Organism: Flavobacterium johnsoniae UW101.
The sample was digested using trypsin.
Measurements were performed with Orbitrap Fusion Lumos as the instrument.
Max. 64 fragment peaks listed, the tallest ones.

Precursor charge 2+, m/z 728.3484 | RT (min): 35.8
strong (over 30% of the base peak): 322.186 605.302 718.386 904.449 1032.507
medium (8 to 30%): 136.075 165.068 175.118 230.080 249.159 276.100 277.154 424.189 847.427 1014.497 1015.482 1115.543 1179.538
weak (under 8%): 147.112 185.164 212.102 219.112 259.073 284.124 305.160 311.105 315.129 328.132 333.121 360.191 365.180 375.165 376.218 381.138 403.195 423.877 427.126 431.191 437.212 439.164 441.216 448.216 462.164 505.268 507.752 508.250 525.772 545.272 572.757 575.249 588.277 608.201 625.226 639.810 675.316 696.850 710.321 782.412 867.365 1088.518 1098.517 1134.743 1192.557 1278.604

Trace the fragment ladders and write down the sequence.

The precursor ion at m/z 728.3484 carries charge 2+, so its neutral mass is 1454.682 Da.

Here is the y series, read from the C-terminus and starting from water plus a proton (19.018):
y1 175.118: +156.100 = R
y2 322.186: +147.068 = F
y3 437.212: +115.026 = D
y4 508.250: +71.038 = A
y5 605.302: +97.052 = P
y6 718.386: +113.084 = L/I
y7 847.427: +129.041 = E
y8 904.449: +57.022 = G
y9 1032.507: +128.058 = Q
y10 1179.538: +147.031 = M(+15.99)
Last y -> MH+ (whole peptide): 276.15 = tentatively L/I + Y, order unknown

b ions read from the N-terminal end; the starting point is a proton (1.007):
b2 277.154: +276.147 = tentatively L/I + Y, order unknown
b3 424.189: +147.035 = M(+15.99)

Combined: [gap 276.147]M(ox)QGELPADFR. These steps give only the mass of each gap. Leu and Ile weigh the same, so both are written L.

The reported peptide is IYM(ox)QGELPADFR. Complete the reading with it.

276.147 = IY (calculated 276.147)
Peptide mass: 1454.686 Da (calculated).

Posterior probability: 0.99
Assignments:
y1: 175.12
y2: 322.19
y3: 437.21
y4: 508.25
y5: 605.30
y6: 718.39
y7: 847.43
y8: 904.45
y9: 1032.51
y10: 1179.54
b2: 277.15
b3: 424.19
y2-NH3: 305.16
y5-NH3: 588.28
y9-H2O: 1014.50
y9-NH3: 1015.48
y9-H2O++: 507.75
y10-CH4SO: 1115.54
y11-CH4SO: 1278.60
b3-CH4SO: 360.19
b5-CH4SO: 545.27
a2: 249.16
internal-M(ox)Q: 276.10
internal-PAD: 284.12
internal-YM(ox): 311.11
internal-QGE: 315.13
internal-M(ox)QG: 333.12
internal-PADF: 431.19
internal-YM(ox)Q: 439.16
internal-M(ox)QGE: 462.16
immonium Y: 136.08